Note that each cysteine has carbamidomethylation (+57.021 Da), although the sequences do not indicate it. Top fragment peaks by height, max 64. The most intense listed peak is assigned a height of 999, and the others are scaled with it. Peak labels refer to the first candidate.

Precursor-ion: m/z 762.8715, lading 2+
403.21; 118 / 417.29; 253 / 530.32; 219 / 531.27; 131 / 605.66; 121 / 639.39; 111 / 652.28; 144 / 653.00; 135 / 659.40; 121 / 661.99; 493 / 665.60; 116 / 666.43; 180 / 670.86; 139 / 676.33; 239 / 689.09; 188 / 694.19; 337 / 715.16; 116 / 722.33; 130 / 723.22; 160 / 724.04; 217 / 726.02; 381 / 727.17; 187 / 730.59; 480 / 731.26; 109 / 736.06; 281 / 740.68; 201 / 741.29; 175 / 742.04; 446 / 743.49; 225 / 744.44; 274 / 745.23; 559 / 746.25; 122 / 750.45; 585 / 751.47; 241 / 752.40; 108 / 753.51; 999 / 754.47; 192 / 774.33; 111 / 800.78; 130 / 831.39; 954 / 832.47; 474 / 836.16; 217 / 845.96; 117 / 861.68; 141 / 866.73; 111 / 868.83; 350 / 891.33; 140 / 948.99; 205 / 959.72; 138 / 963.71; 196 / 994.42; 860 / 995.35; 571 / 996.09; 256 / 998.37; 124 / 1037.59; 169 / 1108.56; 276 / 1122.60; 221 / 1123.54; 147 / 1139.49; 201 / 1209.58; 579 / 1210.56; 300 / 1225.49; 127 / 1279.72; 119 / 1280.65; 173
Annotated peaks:
* 753.51 = prec-H2O++
* 831.39 = y7
* 994.42 = y8
* 1209.58 = y10
* 661.99 = y11++
* 832.47 = y7 iso1
* 694.19 = b6
* 1210.56 = y10 iso1
* 1108.56 = b10
* 417.29 = y3
* 676.33 = b6-H2O
* 1122.60 = y9
* 530.32 = y4
* 1123.54 = y9 iso1
* 659.40 = y5
* 403.21 = b4
* 774.33 = y6
Assignment: AMISQYGDEIIER
Posterior probability: 99%
Mods: none
Calculated monoisotopic mass: 1523.7290 Da
Precursor mass error: -0.4 ppm
Explained intensity: 40%
Bond coverage: 9 of 12
Protein: Aspartic proteinase (KP509_38G036700, A0A8T2Q3Y9)
Position in protein: 325-337
Species: Ceratopteris richardii
Observed mass: 1523.728 Da
Order taken from the database: A1-M2, I11-R13

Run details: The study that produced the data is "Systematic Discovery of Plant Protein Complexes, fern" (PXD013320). The analysed material came from Ceratopteris richardii. Conditions of this sample: run type: fraction series; material: frond extract; extract: native extract, size exclusion chromatography. Proteolysis: trypsin. Analysis was carried out on Orbitrap Fusion. Fragment masses are of low resolution, good to about 0.5 m/z.